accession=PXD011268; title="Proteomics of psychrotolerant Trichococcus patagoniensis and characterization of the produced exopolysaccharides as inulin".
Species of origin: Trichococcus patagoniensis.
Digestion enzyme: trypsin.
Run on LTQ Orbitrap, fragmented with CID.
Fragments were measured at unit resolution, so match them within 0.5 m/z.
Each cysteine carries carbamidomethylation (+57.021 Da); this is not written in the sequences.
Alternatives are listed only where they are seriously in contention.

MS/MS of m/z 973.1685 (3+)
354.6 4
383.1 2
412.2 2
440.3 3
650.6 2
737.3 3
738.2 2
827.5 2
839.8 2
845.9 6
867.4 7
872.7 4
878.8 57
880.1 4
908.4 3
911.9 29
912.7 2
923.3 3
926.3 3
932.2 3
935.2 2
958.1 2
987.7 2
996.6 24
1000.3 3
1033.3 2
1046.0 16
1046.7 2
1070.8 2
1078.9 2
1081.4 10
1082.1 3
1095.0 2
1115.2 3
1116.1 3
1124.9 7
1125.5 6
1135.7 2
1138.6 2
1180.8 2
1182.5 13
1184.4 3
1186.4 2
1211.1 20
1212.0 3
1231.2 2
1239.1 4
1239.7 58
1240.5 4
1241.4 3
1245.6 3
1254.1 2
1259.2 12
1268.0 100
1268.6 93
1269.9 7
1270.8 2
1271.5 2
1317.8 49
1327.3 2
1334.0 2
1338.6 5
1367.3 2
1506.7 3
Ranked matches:
1. LAVVGGGDSAVEEGTYLTQFADVNIVHR (prob. 0.99)
Modified residues: none
Elemental formula: C128H201N35O43
Matched intensity: 65%
Protein match: Thioredoxin reductase (C8U37_106132, A0A2T5IMF8)
Protein positions: 149-176
Taxon: Trichococcus patagoniensis
Neutral mass: 2916.484 Da
Ions assigned: y24 2+ = 1268.0, y23 2+ = 1239.7, y25 3+ = 878.8, y25 2+ = 1317.8, y26 3+ = 911.9, y17 2+ = 996.6, y22 2+ = 1211.1, y18 2+ = 1046.0, y21 2+ = 1182.5, y24-H2O 2+ = 1259.2, y19 2+ = 1081.4, y15 2+ = 867.4, y16 2+ = 932.2, b11-H2O = 908.4, b5 = 440.3, y6 = 737.3, y26 2+ = 1367.3, b10 = 827.5, b25 2+ = 1254.1